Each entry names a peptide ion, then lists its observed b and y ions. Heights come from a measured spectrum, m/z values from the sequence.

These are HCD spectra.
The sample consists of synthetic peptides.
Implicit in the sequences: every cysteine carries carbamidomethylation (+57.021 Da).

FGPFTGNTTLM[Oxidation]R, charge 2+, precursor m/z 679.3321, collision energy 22
175.119:2 y1
205.097:1 b2
302.150:4 b3
322.154:3 y2
435.238:2 y3
449.218:5 b4
536.286:5 y4
550.266:7 b5
577.287:100 y10^2
605.798:23 y11^2
607.287:2 b6
637.334:5 y5
751.377:5 y6
808.398:27 y7
909.446:19 y8
1056.514:4 y9
1153.567:2 y10

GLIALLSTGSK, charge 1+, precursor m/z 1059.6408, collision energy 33
147.113:2 y1
171.113:2 b2
234.145:5 y2
284.197:36 b3
291.166:12 y3
355.234:100 b4
392.214:35 y4
468.318:90 b5
479.246:77 y5
581.402:21 b6
592.330:51 y6
668.434:7 b7
705.414:34 y7
776.451:31 y8
826.503:2 b9
889.535:10 y9
913.535:3 b10

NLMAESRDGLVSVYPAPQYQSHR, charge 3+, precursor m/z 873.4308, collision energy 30
175.119:6 y1
228.134:16 b2
359.175:9 b3
430.212:3 b4
458.225:40 y7^2
487.722:4 b9^2
542.270:29 y9^2
544.264:9 b10^2
593.798:5 b11^2
623.802:14 y10^2
637.314:5 b12^2
690.332:6 y5
802.388:4 b7
852.425:4 b16^2
915.443:38 y7
974.436:4 b9
986.480:14 y8
1030.519:7 y18^2
1083.533:100 y9
1087.520:16 b10
1130.559:6 y20^2
1186.589:7 b11
1196.079:6 y21^2
1246.596:21 y10
1273.620:7 b12
1345.665:7 y11
1372.689:19 b13
1432.697:5 y12
1535.752:16 b14

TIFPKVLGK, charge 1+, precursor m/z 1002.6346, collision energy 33
147.113:5 y1
204.134:6 y2
215.139:21 b2
317.218:18 y3
362.207:9 b3
416.287:18 y4
544.382:5 y5
587.355:9 b5
641.434:100 y6
686.424:62 b6
788.503:35 y7
799.508:24 b7
856.529:7 b8

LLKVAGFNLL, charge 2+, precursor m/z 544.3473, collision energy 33
132.102:22 y1
227.175:22 b2
245.186:43 y2
355.270:7 b3
359.229:4 y3
365.237:2 b7^2
422.258:15 b8^2
454.339:24 b4
478.800:2 b9^2
525.376:20 b5
582.397:11 b6
634.356:3 y6
729.466:40 b7
843.509:100 b8
861.519:33 y8
956.593:11 b9
974.603:8 y9

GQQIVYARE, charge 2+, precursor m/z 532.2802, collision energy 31
148.060:27 y1
186.087:47 b2
304.162:7 y2
314.146:44 b3
319.169:5 y5^2
375.199:19 y3
427.230:11 b4
439.740:2 y7^2
526.298:6 b5
538.262:66 y4
637.330:100 y5
750.414:58 y6
878.473:54 y7

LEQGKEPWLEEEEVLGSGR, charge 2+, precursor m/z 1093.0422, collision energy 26
371.193:7 b3
376.194:7 y4
489.278:7 y5
556.309:14 b5
685.352:64 b6
907.950:14 y16^2
971.979:21 y17^2
975.474:7 y9
1104.517:14 y10
1217.601:14 y11
1500.733:100 y13
1629.776:29 y14

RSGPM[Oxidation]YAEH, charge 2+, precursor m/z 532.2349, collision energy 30
156.077:100 y1
244.140:2 b2
273.129:4 b5^2
285.119:16 y2
301.162:1 b3
354.660:4 b6^2
356.156:6 y3
390.179:4 b7^2
519.220:4 y4
545.250:10 b5
708.313:9 b6
779.350:17 b7
907.361:1 y8
908.393:54 b8

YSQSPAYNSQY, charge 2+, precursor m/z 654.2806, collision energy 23
182.081:66 y1
251.103:10 b2
310.140:19 y2
379.161:11 b3
397.172:15 y3
466.193:43 b4
511.215:23 y4
563.246:100 b5
634.283:14 b6
674.278:15 y5
797.346:31 b7
842.368:49 y7
911.389:14 b8
929.400:12 y8
998.421:10 b9
1126.480:22 b10

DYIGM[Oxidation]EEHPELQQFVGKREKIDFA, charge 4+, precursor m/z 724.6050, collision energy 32
237.123:18 y2
279.098:87 b2
392.182:7 b3
449.203:2 b4
532.298:3 y9^2
581.833:2 y10^2
593.329:3 y5
635.679:4 y16^3
681.365:7 y17^3
719.396:10 y12^2
767.394:8 y19^3
783.425:4 y13^2
816.406:13 y20^3
835.413:100 y21^3
839.967:6 y14^2
873.107:47 y22^3
878.473:6 y7
904.489:7 y15^2
953.015:63 y16^2
1021.545:14 y17^2
1063.589:12 y9
1086.066:5 y18^2
1150.587:4 y19^2
1162.658:5 y10

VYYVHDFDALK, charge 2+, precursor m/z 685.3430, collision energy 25
147.113:26 y1
260.197:8 y2
263.139:67 b2
331.234:21 y3
423.211:28 y7^2
426.202:60 b3
446.261:3 y4
472.745:20 y8^2
520.230:1 b8^2
525.271:9 b4
554.277:100 y9^2
555.748:2 b9^2
593.329:14 y5
635.809:61 y10^2
662.330:11 b5
708.356:29 y6
777.357:6 b6
845.415:93 y7
924.425:3 b7
944.484:48 y8
1039.452:17 b8
1107.547:62 y9
1110.489:19 b9
1223.573:14 b10
1270.610:5 y10

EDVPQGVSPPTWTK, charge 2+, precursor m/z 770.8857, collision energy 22
245.077:4 b2
248.160:2 y2
344.145:3 b3
569.257:1 b5
599.317:100 y11^2
626.278:1 b6
648.851:6 y12^2
725.346:6 b7
729.393:10 y6
812.378:3 b8
816.425:19 y7
915.493:2 y8
972.515:8 y9
1100.573:2 y10
1197.626:11 y11

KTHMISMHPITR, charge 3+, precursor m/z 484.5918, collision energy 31
175.119:10 y1
230.150:3 b2
243.655:26 y4^2
276.167:6 y2
312.185:8 y5^2
349.686:2 b6^2
367.209:2 b3
377.705:2 y6^2
389.251:8 y3
421.221:6 y7^2
477.763:6 y8^2
483.736:8 b8^2
486.303:100 y4
498.249:2 b4
543.283:12 y9^2
611.813:19 y10^2
623.362:10 y5
662.337:9 y11^2
698.365:2 b6
754.403:4 y6
829.406:9 b7
841.435:12 y7
954.519:10 y8
966.465:4 b8
1085.559:7 y9